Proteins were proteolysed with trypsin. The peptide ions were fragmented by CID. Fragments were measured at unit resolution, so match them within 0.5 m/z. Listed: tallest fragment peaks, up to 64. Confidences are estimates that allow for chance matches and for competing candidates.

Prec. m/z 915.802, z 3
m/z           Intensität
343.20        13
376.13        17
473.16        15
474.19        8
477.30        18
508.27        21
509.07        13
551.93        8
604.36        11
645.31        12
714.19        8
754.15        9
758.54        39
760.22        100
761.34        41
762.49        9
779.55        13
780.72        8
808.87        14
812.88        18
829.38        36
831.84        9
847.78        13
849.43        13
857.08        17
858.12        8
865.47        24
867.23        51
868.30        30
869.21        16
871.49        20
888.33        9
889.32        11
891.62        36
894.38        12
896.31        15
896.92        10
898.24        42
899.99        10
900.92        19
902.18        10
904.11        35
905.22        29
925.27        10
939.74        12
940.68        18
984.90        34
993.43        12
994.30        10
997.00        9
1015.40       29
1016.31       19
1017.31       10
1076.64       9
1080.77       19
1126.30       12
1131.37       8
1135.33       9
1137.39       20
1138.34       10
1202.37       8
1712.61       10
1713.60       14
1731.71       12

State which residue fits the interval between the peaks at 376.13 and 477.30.
Between the peaks lies a gap of 101.17, matching threonine (T), for which the residue mass is 101.05.

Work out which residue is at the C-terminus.
The residue is lysine (K).

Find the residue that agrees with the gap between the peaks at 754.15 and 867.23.
Observed difference: 113.08. Matching residue: leucine or isoleucine (L/I). Residue mass: 113.08.

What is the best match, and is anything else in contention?
(+229.16)-IPS(+79.97)FLPNSDEFSSPSAPSVTK(+229.16) 0.95

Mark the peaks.
376.13,y1
477.30,y2
760.22,y5
1015.40,y8
508.27,y8(2+)
551.93,y9(2+)
891.62,y15(2+)
939.74,y16(2+)
1202.37,y20(2+)
343.20,b1
754.15,b4
867.23,b5
993.43,b16(2+)
1135.33,b19(2+)
645.31,y4-18
1712.61,b13-18
865.47,b14-98(2+)
1137.39,a8
984.90,b16-18(2+) or b16-17(2+)
761.34,y5+i
868.30,b5+i
1016.31,y8+i